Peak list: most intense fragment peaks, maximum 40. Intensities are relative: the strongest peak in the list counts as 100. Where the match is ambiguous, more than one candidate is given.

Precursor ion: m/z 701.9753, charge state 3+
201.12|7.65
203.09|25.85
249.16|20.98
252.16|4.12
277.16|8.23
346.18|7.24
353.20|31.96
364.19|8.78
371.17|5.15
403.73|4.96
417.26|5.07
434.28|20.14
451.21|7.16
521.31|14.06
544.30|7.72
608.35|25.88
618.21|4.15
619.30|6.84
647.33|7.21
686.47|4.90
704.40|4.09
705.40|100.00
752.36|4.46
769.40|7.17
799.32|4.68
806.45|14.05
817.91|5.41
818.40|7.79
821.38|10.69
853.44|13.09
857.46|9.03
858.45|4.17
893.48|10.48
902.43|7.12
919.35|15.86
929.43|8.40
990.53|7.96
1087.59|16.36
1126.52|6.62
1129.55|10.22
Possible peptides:
* AMVS(ph)PFHS(ph)PPSTPSSPGVR(+6): secure
Molecular formula: C79[13C]6H134N24O32P2S
Calculated monoisotopic mass: 2102.8993 Da
Mass error: +2.3 ppm
Source protein: CapZ-interacting protein (RCSD1, Q6JBY9)
Position in protein: 113-131
Precursor neutral mass: 2102.904 Da
Stretches of unproven order: A1-M2, V3-S8, P16-R19
Peak labels:
  203.09 b2
  252.16 y5-18^2
  353.20 y7^2
  371.17 b4-98
  403.73 y8^2
  417.26 y4-17
  434.28 y4
  521.31 y5
  544.30 y11^2
  608.35 y6
  647.33 y13-98^2
  705.40 y7
  752.36 b7-98
  769.40 y15-98^2
  806.45 y8
  893.48 y9
  902.43 y17-98^2
  919.35 b8-98
  990.53 y10
  1087.59 y11

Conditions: Species of origin: Homo sapiens. The sample: strain: Jurkat (CD22BBz CAR clone) co-incubated with NALM6; material: cells; time: 15 min co-incubation; extract: phosphopeptides (TiO2 and Fe-NTA enrichment); fraction: high pH fraction 11. The proteins underwent trypsin digestion. Spectra from Q Exactive HF-X, fragmentation method HCD.